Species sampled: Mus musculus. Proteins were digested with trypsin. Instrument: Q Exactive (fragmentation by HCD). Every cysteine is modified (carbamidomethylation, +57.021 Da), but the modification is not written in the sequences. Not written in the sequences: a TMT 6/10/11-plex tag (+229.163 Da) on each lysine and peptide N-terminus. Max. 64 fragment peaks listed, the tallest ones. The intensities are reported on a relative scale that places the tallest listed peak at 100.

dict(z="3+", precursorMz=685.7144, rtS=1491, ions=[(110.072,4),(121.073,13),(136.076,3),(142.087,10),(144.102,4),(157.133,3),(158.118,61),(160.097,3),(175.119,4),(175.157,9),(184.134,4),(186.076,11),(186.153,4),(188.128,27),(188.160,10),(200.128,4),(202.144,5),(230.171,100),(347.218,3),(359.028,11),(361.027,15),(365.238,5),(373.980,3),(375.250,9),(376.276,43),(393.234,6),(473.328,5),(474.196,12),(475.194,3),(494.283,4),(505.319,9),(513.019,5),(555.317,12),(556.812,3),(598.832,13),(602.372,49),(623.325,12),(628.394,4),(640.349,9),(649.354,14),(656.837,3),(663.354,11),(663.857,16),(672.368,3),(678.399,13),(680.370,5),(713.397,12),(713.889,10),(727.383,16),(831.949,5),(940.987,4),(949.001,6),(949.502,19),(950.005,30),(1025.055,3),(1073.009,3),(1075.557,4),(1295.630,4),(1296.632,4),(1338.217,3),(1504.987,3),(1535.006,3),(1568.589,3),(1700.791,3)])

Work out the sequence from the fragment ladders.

The precursor, m/z 685.7144 with charge state 3+, has neutral mass 2054.121 Da.

With water plus a proton (19.018) as the starting point, the y ladder from the C-terminus reads:
y1 376.276: +357.258 = K(+229.16)
y2 505.319: +129.043 = E
y3 602.372: +97.053 = P
y ion 1075.557: +473.185 = a gap of unknown composition
From the last y ion up to MH+: 979.57 = a gap of unknown composition

Starting from a proton (1.007), the b series reads from the N-terminus:
b1 393.234: +392.227 = Y with the terminal +229.16
b2 494.283: +101.049 = T
b3 623.325: +129.042 = E

Across the two ladders, b 623.325 to the complement of y 1075.557: 357.25 = K(+229.16)

Reading, N- to C-terminus: YTEK[473.185]PEK (unresolved stretches are given as masses).

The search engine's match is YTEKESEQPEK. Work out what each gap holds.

ESEQ accounts for the 473.185 gap (calc. 473.176).
The peptide's calculated mass is 2054.114 Da.

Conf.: high
Peak annotations: 376.28 is y1, 505.32 is y2, 602.37 is y3, 1075.56 is y7, 831.95 is y10^2, 393.23 is b1, 494.28 is b2, 623.33 is b3, 555.32 is b5^2, 598.83 is b6^2, 663.35 is b7^2, 727.38 is b8^2, 713.40 is y4-17, 365.24 is a1, 136.08 is imm(Y), 230.17 is intact tag, 663.86 is b7^2 iso1